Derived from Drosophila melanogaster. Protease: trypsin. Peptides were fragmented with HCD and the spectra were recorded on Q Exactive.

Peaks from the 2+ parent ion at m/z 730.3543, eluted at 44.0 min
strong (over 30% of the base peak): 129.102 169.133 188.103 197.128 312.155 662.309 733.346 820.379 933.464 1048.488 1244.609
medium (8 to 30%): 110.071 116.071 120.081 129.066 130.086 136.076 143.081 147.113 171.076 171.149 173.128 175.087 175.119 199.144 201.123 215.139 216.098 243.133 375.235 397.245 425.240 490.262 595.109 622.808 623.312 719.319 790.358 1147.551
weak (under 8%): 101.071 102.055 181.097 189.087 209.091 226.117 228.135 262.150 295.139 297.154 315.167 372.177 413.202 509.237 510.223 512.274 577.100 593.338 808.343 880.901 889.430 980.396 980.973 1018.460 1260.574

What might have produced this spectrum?
1. NTPVDISAGDDISR	99%

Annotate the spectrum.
{"y8+": 820.379, "int PVD": 312.155, "y10+": 1048.488, "int PV-CO": 169.133, "y12+": 1244.609, "y9+": 933.464, "a2+": 188.103, "y6+": 662.309, "y7+": 733.346, "int PV": 197.128, "y3+": 375.235, "y11+": 1147.551, "b2+": 216.098, "y1+": 175.119, "y4+": 490.262, "y12++ isotope": 623.312, "y12++": 622.808, "int AG": 129.066, "int IS": 201.123, "int PVDI": 425.240, "int IS-CO": 173.128, "b5-NH3+": 510.223, "b3-H2O+": 295.139, "int AG-CO": 101.071, "int PVDIS": 512.274, "b5-H2O+": 509.237, "y2+": 262.150, "int TPVD": 413.202}

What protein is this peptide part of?
Protein HBS1 (HBS1, Q9W074), residues 203 to 216.

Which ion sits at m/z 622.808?
At m/z 622.808: y12++, corresponding to the last 12 residues (PVDISAGDDISR), charge 2+.

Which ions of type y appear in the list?
y1, y2, y3, y4, y6, y7, y8, y9, y10, y11 and y12.